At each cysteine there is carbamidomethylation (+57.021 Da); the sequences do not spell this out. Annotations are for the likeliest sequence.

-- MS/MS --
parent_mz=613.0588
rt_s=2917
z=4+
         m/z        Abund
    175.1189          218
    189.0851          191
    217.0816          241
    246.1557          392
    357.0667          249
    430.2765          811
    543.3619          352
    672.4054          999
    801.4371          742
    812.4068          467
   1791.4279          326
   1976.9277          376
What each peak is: y6 (672.4054); y4 (430.2765); y2 (246.1557); y5 (543.3619); int. SE (217.0816); y1 (175.1189); int. SE-28 (189.0851)
Top hit: YGATTIAGGDGSRQPSEEELAIAR
Match probability: 0.90
Molecular formula: C102H165N31O39
Intensity explained: 60%
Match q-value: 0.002
Peptide ends: one end was not made by the enzyme
Residues whose order the peaks leave open: Y1-E18, A21-I22

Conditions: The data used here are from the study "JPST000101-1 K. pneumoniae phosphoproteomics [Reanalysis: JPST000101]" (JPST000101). The sample originates from Klebsiella pneumoniae. Bacterial proteins digested, phosphopeptides enriched, analysed by LC-MS/MS on a TripleTOF 5600. Recorded for this sample: extract: phosphopeptide enrichment. The digesting enzyme was trypsin. Analysis was carried out on TripleTOF 5600.